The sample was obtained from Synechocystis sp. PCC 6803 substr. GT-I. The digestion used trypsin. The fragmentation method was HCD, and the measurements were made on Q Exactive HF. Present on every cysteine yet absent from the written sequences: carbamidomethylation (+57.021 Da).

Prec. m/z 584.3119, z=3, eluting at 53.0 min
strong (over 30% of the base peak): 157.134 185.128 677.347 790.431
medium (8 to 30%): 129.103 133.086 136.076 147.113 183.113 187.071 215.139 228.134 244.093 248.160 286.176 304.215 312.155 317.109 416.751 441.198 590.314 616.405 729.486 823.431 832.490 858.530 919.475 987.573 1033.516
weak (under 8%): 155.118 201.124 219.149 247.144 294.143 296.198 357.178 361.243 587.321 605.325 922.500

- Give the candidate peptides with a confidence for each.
  LAVGYTLNEISNDITK
Assignment confidence: 99%
Close rivals: none close

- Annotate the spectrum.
  129.103 y1-H2O | 136.076 immonium Y | 147.113 y1 | 157.134 a2 | 183.113 int(IS-H2O) | 185.128 b2 | 201.124 int(IS) | 215.139 int(TL) | 228.134 int(LN) | 244.093 int(NE) | 248.160 y2 | 317.109 int(SND) | 357.178 int(LNE) | 361.243 y3 | 587.321 b6-H2O | 590.314 y5 | 605.325 b6 | 677.347 y6 | 790.431 y7 | 919.475 y8 | 1033.516 y9

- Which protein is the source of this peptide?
  Carbamoyl phosphate synthase large chain (carB, Q55756), residues 327 to 342.

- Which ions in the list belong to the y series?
  y1, y2, y3, y5, y6, y7, y8 and y9.

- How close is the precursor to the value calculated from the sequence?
  Calculation gives m/z 584.3122, hence an error of -0.6 ppm.